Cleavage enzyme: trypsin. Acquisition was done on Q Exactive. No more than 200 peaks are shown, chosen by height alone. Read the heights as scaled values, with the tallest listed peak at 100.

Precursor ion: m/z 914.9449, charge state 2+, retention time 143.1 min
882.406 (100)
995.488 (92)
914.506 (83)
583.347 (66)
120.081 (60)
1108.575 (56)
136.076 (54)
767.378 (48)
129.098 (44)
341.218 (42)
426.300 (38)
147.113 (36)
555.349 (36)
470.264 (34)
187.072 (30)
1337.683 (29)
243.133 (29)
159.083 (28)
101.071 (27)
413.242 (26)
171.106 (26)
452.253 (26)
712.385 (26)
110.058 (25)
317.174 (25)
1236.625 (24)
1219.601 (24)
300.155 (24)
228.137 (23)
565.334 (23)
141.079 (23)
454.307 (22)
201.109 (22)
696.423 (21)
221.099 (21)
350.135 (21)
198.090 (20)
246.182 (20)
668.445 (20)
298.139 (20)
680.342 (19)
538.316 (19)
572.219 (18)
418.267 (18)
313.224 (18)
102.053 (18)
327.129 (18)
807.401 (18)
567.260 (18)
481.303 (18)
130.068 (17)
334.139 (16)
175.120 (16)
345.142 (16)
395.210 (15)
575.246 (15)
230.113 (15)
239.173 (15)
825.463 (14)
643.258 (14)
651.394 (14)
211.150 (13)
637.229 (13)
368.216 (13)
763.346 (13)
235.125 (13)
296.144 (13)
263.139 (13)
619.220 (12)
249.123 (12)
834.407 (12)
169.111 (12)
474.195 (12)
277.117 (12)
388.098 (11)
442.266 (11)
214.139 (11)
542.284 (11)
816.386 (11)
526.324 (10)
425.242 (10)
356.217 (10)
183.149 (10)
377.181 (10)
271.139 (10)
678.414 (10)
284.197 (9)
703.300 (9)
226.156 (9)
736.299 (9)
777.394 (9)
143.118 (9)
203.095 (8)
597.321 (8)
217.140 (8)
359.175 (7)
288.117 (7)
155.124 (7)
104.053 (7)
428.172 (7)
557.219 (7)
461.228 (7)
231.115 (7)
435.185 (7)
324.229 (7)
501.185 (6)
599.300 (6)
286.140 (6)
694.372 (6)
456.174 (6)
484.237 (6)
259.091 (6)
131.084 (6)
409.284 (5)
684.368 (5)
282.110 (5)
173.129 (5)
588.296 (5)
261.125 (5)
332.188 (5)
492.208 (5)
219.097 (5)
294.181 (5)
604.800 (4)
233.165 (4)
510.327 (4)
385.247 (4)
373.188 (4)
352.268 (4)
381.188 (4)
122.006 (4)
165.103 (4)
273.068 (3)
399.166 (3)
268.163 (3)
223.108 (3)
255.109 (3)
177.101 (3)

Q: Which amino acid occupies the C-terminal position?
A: Lysine, K.

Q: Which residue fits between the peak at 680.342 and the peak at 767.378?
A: They sit 87.036 apart, and that matches serine (S) (residue mass 87.032).

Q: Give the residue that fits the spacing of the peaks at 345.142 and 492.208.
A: Spacing 147.066 -> phenylalanine (F), residue mass 147.068.

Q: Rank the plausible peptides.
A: GTGEFTQLLN[+0.9840]SLC[+45.9877]TAVK, 99%

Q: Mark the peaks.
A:
147.113: y1
246.182: y2
418.267: y4
567.260: y5
680.342: y6
767.378: y7
882.406: y8
995.488: y9
1108.575: y10
1236.625: y11
1337.683: y12
807.401: y14++
345.142: b4
492.208: b5
834.407: b8
1219.601: y11-NH3
198.090: b3-H2O
327.129: b4-H2O
474.195: b5-H2O
575.246: b6-H2O
703.300: b7-H2O
816.386: b8-H2O
131.084: a2
288.117: TGE internal
334.139: GEF internal
359.175: FTQ-H2O internal
377.181: FTQ internal
435.185: TGEF internal
470.264: QLLN[+0.9840] internal
101.071: immonium Q
120.081: immonium F

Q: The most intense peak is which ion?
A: It is y8 at m/z 882.406: the last 8 residues (NSLCTAVK), charge 1+.

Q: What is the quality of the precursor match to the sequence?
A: Calculation gives m/z 914.9446, hence an error of +0.3 ppm.

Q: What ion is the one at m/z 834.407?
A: m/z 834.407 is identified as b8, representing the first 8 residues (GTGEFTQL), charge 1+.